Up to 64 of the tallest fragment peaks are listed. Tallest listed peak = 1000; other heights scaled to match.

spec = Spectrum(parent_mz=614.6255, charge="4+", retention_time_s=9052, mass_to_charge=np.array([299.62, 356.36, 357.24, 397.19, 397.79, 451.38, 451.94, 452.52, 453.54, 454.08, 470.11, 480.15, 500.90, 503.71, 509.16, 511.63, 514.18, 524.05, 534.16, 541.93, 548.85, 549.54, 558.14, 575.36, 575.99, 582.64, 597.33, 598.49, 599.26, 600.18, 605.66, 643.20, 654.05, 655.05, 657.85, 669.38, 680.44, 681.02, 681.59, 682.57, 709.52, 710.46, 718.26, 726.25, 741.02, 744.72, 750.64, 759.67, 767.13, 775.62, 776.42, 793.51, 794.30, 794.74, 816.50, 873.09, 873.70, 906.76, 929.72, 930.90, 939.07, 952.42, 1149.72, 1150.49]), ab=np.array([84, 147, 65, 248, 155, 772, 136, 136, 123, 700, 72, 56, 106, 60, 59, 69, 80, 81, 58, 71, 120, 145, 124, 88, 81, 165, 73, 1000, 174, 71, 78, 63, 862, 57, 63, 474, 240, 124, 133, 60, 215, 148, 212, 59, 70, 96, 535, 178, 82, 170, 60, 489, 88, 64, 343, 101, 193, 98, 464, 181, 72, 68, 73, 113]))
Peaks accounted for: 356.36 y3++, 451.38 y1, 454.08 b5++, 470.11 y5++, 598.49 y2, 605.66 y8++, 654.05 y9++, 680.44 b3, 718.26 y10++, 750.64 b11-H2O++, 759.67 b11++, 775.62 y11++ or b4-H2O, 793.51 b4, 873.09 b13++, 906.76 b5, 929.72 b14++, 1149.72 b7
First choice: [+304.2071]-VYIILDQPVTALNLFK[+304.2071] (prob. 0.99)
Theoretical neutral mass: 2454.4747 Da | Precursor mass error: -0.7 ppm | Explained intensity: 53% | Backbone bonds with an ion: 10 of 15 | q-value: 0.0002 | Source protein: Tetratricopeptide repeat protein 8 (Ttc8, Q8VD72) | Species: Mus musculus

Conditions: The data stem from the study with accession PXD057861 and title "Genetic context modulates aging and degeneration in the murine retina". Sample source (organism): Mus musculus. Experimental condition: material: retina; mixed conditions: nine mouse strains at 4, 12 and 18 months, both sexes, plus pooled carrier channel. The digesting enzyme was trypsin. Instrument: Orbitrap Eclipse, CID. Fragment tolerance: 0.5 m/z.